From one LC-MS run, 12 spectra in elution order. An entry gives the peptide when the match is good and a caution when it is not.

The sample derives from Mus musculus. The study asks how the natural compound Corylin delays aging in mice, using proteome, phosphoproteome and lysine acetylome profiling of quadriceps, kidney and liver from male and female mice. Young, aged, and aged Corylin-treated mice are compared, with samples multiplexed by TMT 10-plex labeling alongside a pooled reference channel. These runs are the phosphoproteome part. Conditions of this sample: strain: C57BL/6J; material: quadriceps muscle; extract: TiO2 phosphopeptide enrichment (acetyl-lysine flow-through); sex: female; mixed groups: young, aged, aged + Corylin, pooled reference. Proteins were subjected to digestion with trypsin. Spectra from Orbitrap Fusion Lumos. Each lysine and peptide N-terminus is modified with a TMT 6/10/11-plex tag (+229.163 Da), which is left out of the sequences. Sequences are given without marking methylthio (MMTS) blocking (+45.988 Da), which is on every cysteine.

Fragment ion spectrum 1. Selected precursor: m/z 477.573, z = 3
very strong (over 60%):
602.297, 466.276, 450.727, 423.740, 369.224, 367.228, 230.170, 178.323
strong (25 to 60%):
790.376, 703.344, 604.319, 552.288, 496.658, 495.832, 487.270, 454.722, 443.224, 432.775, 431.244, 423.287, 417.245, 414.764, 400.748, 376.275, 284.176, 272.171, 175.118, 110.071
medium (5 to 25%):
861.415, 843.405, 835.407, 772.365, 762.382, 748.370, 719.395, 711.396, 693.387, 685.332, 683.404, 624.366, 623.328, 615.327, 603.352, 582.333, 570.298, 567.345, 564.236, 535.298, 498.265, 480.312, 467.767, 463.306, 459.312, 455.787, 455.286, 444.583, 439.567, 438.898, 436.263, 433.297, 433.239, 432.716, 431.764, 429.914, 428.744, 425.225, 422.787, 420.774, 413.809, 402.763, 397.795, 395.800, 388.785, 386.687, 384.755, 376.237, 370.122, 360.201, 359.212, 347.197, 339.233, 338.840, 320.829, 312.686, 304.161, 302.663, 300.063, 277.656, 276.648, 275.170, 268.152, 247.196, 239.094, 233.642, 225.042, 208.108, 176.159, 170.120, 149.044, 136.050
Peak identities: 175.118 y1+, 272.171 y2+, 369.224 y3+, 466.276 y4+, 233.642 y4++, 367.228 b1+, 480.312 b2+, 567.345 b3+, 284.176 b3++, 624.366 b4+, 312.686 b4++, 711.396 b5+, 535.298 y5-H3PO4+, 268.152 y5-H3PO4++, 275.170 b3-H2O++, 693.387 b5-H2O+, 347.197 b5-H2O++, 339.233 a1+, 683.404 a5+, 110.071 Imm-H, 230.170 tag ion
Top hit: HLSGSSS(ph)PPPR (98%)
Chemical formula: C55[13C]4H97N17[15N]O21P

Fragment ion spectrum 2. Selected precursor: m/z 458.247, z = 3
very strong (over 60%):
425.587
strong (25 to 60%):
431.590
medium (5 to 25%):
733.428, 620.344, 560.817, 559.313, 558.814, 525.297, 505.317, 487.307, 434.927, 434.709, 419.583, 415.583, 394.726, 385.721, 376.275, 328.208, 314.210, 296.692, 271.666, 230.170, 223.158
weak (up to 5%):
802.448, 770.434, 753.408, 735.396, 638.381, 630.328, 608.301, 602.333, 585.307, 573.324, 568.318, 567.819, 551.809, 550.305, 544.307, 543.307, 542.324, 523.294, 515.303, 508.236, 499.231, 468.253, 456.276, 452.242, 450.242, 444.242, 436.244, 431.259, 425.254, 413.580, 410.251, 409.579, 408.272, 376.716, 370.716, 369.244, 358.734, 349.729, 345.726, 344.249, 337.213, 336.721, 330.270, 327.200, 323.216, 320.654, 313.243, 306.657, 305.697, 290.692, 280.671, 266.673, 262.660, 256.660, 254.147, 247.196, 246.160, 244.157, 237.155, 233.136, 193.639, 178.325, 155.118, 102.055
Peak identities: 376.275 y1+, 505.317 y2+, 620.344 y3+, 733.428 y4+, 193.639 b1++, 237.155 b2++, 320.654 b3++, 434.709 b5++, 499.231 b6++, 487.307 y2-H2O+, 244.157 y2-H2O++, 602.333 y3-H2O+, 802.448 y5-H3PO4+, 456.276 b2-NH3+, 542.324 b3-H3PO4+, 271.666 b3-H3PO4++, 328.208 b4-H3PO4++, 770.434 b5-H3PO4+, 385.721 b5-H3PO4++, 450.242 b6-H3PO4++, 425.587 precursor-H3PO4+++, 452.242 precursor-H2O+++, 102.055 Imm-E, 230.170 tag ion
Top hit: RSS(ph)LDEK (98%)
Chemical formula: C49[13C]8H100N13[15N]2O21P

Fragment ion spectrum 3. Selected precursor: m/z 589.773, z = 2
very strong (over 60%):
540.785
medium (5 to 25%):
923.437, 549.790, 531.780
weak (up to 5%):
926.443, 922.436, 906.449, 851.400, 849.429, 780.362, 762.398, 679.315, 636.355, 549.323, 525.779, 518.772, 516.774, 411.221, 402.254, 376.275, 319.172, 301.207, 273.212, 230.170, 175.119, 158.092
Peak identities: 175.119 y1+, 319.172 y3+, 301.207 b1+, 402.254 b2+, 549.323 b3+, 636.355 b4+, 158.092 y1-NH3+, 679.315 y7-H3PO4+, 780.362 y8-H3PO4+, 762.398 b6-H3PO4+, 849.429 b7-H3PO4+, 906.449 b8-H3PO4+, 273.212 a1+, 540.785 precursor-H3PO4++, 230.170 tag ion
Top hit: ATFSGS(ph)SGR (95%)
Chemical formula: C43[13C]4H77N13[15N]O19P

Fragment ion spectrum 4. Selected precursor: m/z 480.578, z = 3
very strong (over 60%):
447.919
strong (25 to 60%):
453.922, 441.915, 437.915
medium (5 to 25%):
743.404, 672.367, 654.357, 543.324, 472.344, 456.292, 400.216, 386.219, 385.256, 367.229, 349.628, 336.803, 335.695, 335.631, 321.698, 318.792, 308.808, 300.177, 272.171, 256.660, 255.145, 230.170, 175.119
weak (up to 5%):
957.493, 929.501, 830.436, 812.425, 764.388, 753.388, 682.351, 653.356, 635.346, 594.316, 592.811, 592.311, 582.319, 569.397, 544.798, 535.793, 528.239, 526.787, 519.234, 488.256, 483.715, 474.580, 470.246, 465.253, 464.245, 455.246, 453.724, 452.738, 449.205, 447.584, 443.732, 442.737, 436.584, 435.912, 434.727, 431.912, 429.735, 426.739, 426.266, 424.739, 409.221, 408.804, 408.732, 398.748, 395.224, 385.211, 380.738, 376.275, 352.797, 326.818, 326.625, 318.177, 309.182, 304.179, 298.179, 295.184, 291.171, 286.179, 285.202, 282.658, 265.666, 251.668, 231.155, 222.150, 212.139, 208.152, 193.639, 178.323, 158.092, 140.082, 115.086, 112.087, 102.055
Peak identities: 175.119 y1+, 272.171 y2+, 385.256 y3+, 456.292 y4+, 543.324 y5+, 672.367 y6+, 743.404 y7+, 830.436 y8+, 193.639 b1++, 222.150 b2++, 449.205 b6++, 528.239 b8++, 158.092 y1-NH3+, 255.145 y2-NH3+, 654.357 y6-H2O+, 812.425 y8-H2O+, 426.266 b2-NH3+, 256.660 b3-H3PO4++, 300.177 b4-H3PO4++, 335.695 b5-H3PO4++, 400.216 b6-H3PO4++, 443.732 b7-H3PO4++, 483.715 b7-H2O++, 957.493 b8-H3PO4+, 519.234 b8-H2O++, 535.793 b9-H3PO4++, 447.919 precursor-H3PO4+++, 102.055 Imm-E, 112.087 Imm-R-NH3, 230.170 tag ion
Top hit: RGS(ph)SAESALPR (80%) or RGSS(ph)AESALPR (20%)
Same sequence; the site is what is uncertain.

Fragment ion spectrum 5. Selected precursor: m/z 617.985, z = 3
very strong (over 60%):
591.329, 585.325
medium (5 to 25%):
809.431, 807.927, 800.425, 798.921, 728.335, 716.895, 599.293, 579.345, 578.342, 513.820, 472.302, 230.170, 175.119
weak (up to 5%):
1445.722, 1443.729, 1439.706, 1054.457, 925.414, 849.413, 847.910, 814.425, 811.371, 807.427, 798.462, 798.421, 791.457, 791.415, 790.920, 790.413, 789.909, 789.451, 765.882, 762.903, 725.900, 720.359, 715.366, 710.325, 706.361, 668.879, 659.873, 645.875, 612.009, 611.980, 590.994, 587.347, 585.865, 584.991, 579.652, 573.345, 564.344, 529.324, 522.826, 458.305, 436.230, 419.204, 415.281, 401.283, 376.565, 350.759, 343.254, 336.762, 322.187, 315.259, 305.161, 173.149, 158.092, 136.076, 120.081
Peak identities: 175.119 y1+, 322.187 y2+, 436.230 y3+, 599.293 y4+, 728.335 y5+, 343.254 b1+, 350.759 b2++, 415.281 b3++, 472.302 b4++, 765.882 b8++, 158.092 y1-NH3+, 305.161 y2-NH3+, 419.204 y3-NH3+, 710.325 y5-H2O+, 811.371 y6-H3PO4+, 925.414 y7-H3PO4+, 1054.457 y8-H3PO4+, 706.361 y9-H3PO4++, 513.820 b5-H3PO4++, 578.342 b6-H3PO4++, 659.873 b7-H3PO4++, 716.895 b8-H3PO4++, 315.259 a1+, 585.325 precursor-H3PO4+++, 611.980 precursor-H2O+++, 120.081 Imm-F, 136.076 Imm-Y, 230.170 tag ion
Top hit: LKENT(ph)EYNFR (99%)
Chemical formula: C74[13C]8H129N18[15N]2O26P

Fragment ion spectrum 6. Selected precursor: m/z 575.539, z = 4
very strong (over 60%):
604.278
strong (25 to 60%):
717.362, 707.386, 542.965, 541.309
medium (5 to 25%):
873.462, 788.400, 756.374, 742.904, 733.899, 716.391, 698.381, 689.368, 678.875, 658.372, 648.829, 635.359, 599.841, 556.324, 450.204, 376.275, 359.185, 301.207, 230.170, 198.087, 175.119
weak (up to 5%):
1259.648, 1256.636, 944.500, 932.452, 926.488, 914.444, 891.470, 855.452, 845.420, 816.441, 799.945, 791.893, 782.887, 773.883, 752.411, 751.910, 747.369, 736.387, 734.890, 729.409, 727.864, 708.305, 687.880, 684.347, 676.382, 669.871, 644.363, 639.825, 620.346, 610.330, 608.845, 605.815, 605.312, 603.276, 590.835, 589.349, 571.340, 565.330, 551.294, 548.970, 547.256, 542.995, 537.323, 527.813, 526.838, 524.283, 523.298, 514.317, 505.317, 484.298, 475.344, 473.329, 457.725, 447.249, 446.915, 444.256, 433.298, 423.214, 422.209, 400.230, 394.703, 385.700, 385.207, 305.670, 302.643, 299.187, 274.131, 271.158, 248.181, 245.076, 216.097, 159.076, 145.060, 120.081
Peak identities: 175.119 y1+, 444.256 y4+, 541.309 y5+, 271.158 y5++, 708.305 y6+, 605.312 y9++, 648.829 y10++, 684.347 y11++, 727.864 y12++, 756.374 y13++, 791.893 y14++, 301.207 b1+, 450.204 b2+, 547.256 b3+, 604.278 b4+, 717.362 b5+, 788.400 b6+, 845.420 b7+, 932.452 b8+, 523.298 y5-H2O+, 524.283 y5-NH3+, 610.330 y6-H3PO4+, 305.670 y6-H3PO4++, 484.298 y7-H3PO4++, 527.813 y8-H3PO4++, 556.324 y9-H3PO4++, 599.841 y10-H3PO4++, 639.825 y10-H2O++, 635.359 y11-H3PO4++, 678.875 y12-H3PO4++, 707.386 y13-H3PO4++, 747.369 y13-H2O++, 742.904 y14-H3PO4++, 782.887 y14-H2O++, 914.444 b8-H2O+, 422.209 a2+, 689.368 a5+, 145.060 internal GS, 159.076 internal SA, 198.087 internal AGS-H2O, 216.097 internal AGS, 589.349 internal SGSK, 230.170 tag ion
Top hit: ACPGLAGSASGSKS(ph)PPATR (99%)
Chemical formula: C87[13C]8H162N25[15N]2O32PS2

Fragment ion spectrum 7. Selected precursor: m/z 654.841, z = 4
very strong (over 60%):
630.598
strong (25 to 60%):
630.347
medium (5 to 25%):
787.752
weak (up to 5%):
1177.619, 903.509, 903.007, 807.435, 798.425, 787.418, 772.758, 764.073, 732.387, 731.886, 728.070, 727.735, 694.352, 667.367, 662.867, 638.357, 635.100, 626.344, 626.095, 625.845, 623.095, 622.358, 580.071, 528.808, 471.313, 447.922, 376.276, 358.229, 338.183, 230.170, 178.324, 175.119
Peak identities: 175.119 y1+, 338.183 y2+, 528.808 b6++, 447.922 b8+++, 694.352 y6-H3PO4+, 807.435 y7-H3PO4+, 1177.619 y11-H3PO4+, 667.367 y12-H3PO4++, 731.886 y13-H3PO4++, 662.867 b8-NH3++, 798.425 b11-NH3++, 630.347 precursor-H3PO4++++, 230.170 tag ion, 630.598 precursor-H3PO4++++ isotope, 732.387 y13-H3PO4++ isotope
Top hit: EGKGPEERPSSVLS(ph)SLSYR (35%) or EGKGPEERPSSVLSS(ph)LSYR (30%) or EGKGPEERPSSVLSSLS(ph)YR (20%) or none of these (15%)
Same sequence; the site is what is uncertain.

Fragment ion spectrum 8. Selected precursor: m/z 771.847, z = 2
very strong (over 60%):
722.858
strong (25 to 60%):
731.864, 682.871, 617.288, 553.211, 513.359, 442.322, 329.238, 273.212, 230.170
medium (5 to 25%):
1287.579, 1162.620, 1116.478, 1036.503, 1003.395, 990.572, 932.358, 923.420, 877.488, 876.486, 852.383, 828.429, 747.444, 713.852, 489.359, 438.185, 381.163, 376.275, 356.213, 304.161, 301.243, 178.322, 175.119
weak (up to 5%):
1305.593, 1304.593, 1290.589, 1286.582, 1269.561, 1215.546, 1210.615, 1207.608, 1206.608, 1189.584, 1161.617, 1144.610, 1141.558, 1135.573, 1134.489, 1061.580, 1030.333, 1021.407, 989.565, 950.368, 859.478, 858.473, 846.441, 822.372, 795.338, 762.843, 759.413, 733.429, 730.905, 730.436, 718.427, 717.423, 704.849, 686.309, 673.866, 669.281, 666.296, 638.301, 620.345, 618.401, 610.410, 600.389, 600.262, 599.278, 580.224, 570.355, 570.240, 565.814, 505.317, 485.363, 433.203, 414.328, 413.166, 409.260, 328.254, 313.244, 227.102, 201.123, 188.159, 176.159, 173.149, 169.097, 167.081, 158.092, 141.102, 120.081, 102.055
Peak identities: 175.119 y1+, 304.161 y2+, 433.203 y3+, 617.288 y5+, 1030.333 y8+, 329.238 b1+, 442.322 b2+, 513.359 b3+, 610.410 b4+, 759.413 b5+, 158.092 y1-NH3+, 599.278 y5-H2O+, 600.262 y5-NH3+, 686.309 y6-H3PO4+, 932.358 y8-H3PO4+, 1003.395 y9-H3PO4+, 1116.478 y10-H3PO4+, 828.429 b6-H3PO4+, 1141.558 b9-H3PO4+, 301.243 a1+, 414.328 a2+, 485.363 a3+, 722.858 precursor-H3PO4++, 762.843 precursor-H2O++, 141.102 internal AP-CO, 169.097 internal AP, 102.055 Imm-E, 230.170 tag ion
Top hit: VLAPCS(ph)PSEER (99%)
Chemical formula: C58[13C]4H105N15[15N]O23PS2

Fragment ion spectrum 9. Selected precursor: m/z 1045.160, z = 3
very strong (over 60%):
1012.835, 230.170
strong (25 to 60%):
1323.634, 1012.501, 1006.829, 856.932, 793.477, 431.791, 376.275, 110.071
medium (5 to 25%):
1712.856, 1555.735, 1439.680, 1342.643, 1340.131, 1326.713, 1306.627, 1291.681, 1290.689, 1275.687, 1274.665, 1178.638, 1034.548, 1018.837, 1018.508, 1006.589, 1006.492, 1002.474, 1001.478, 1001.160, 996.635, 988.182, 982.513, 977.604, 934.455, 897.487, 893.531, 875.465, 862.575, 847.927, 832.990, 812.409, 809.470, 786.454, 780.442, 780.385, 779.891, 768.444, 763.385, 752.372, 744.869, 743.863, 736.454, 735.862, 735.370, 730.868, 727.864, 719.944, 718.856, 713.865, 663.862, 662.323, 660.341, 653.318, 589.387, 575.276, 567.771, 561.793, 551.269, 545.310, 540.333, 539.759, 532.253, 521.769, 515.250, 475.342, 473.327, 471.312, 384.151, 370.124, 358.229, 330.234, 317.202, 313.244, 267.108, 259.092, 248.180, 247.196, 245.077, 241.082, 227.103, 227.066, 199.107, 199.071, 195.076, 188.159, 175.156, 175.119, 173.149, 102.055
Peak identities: 376.275 y1+, 862.575 y3+, 431.791 y3++, 977.604 y4+, 1326.713 y7+, 663.862 y7++, 1712.856 y11+, 856.932 y11++, 1001.478 y14++, 358.229 b1+, 471.312 b2+, 847.927 y11-H2O++, 540.333 b3-H3PO4+, 768.444 b5-H3PO4+, 897.487 b6-H3PO4+, 1034.548 b7-H3PO4+, 1323.634 b10-H3PO4+, 662.323 b10-H3PO4++, 330.234 a1+, 1012.501 precursor-H3PO4+++, 735.370 internal LCDK, 102.055 Imm-E, 110.071 Imm-H, 230.170 tag ion, 1012.835 precursor-H3PO4+++ isotope
Top hit: QLS(ph)LDEHSSDPSSDSLCDKEK (99%)
Chemical formula: C118[13C]12H213N29[15N]3O50PS2

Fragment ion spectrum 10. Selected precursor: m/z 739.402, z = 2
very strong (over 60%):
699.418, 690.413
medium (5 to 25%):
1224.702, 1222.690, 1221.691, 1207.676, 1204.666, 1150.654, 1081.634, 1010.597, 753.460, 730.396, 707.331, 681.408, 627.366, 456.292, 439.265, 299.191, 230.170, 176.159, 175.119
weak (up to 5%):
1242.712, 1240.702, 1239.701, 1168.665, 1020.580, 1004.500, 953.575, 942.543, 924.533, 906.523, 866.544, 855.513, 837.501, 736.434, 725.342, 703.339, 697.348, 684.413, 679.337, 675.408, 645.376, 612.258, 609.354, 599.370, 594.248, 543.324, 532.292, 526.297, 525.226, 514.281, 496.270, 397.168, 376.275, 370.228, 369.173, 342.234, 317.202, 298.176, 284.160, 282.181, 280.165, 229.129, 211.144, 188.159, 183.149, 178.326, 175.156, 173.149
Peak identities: 175.119 y1+, 456.292 y4+, 543.324 y5+, 753.460 y7+, 866.544 y8+, 953.575 y9+, 1010.597 y10+, 1081.634 y11+, 397.168 b1+, 525.226 b3+, 612.258 b4+, 725.342 b5+, 229.129 y2-NH3+, 439.265 y4-NH3+, 526.297 y5-NH3+, 736.434 y7-NH3+, 370.228 b2-H3PO4+, 514.281 b4-H3PO4+, 594.248 b4-H2O+, 627.366 b5-H3PO4+, 707.331 b5-H2O+, 837.501 b7-H3PO4+, 924.533 b8-H3PO4+, 1004.500 b8-H2O+, 369.173 a1+, 697.348 a5+, 690.413 precursor-H3PO4++, 730.396 precursor-H2O++, 183.149 internal IP-CO, 211.144 internal IP, 280.165 internal SIP-H2O, 282.181 internal PLA, 298.176 internal SIP, 230.170 tag ion
Top hit: S(ph)AGSIPLSPLAR (99%)
Chemical formula: C59[13C]4H110N16[15N]O21P

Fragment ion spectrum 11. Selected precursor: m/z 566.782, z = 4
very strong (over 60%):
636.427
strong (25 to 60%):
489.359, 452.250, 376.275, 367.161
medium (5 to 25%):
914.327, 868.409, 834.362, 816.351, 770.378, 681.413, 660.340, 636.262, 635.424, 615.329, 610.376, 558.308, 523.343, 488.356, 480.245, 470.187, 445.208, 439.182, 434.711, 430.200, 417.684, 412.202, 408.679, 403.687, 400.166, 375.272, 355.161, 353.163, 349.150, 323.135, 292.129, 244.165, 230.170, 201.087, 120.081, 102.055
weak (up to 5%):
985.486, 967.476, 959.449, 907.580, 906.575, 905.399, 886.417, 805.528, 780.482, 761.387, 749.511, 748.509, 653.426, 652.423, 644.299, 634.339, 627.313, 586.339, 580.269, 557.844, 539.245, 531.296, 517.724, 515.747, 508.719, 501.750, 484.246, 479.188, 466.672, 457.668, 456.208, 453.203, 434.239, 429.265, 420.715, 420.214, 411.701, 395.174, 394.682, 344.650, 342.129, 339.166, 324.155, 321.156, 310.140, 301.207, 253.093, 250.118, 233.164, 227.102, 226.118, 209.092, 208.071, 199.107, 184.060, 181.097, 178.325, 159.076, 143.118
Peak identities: 376.275 y1+, 523.343 y2+, 610.376 y3+, 681.413 y4+, 780.482 y5+, 531.296 b3+, 660.340 b4+, 761.387 b5+, 959.449 b7-H3PO4+, 102.055 Imm-E, 120.081 Imm-F, 230.170 tag ion
Top hit: ETAETDT(ph)AEQVVASFK (80%) or ETAET(ph)DTAEQVVASFK (10%)
Same sequence; the site is what is uncertain.

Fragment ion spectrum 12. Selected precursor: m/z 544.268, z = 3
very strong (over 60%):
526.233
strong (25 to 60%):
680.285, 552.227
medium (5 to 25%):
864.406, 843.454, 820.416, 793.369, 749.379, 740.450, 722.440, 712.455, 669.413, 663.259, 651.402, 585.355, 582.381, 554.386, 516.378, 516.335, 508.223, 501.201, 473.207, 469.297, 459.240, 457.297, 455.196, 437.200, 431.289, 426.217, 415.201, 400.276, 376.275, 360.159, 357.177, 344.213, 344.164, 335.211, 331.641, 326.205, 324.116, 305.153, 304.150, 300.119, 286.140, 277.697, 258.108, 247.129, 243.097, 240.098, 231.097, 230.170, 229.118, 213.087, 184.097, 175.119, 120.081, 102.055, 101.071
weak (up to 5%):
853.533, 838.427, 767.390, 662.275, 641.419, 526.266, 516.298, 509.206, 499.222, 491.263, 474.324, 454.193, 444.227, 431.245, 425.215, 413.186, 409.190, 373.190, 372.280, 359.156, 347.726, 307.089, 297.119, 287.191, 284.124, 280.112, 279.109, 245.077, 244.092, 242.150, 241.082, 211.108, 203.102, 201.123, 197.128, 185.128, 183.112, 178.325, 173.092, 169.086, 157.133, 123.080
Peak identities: 175.119 y1+, 324.116 y2+, 437.200 y3+, 552.227 y4+, 680.285 y5+, 793.369 y6+, 864.406 y7+, 287.191 b1+, 400.276 b2+, 767.390 b5+, 838.427 b6+, 307.089 y2-NH3+, 662.275 y5-H2O+, 663.259 y5-NH3+, 331.641 y5-H2O++, 469.297 b3-H3PO4+, 582.381 b4-H3PO4+, 669.413 b5-H3PO4+, 749.379 b5-H2O+, 740.450 b6-H3PO4+, 820.416 b6-H2O+, 853.533 b7-H3PO4+, 372.280 a2+, 357.177 internal LQD, 101.071 Imm-Q, 230.170 tag ion
Top hit: GLS(ph)LSALQDLCR (99%)
Chemical formula: C62[13C]4H117N17[15N]O23PS2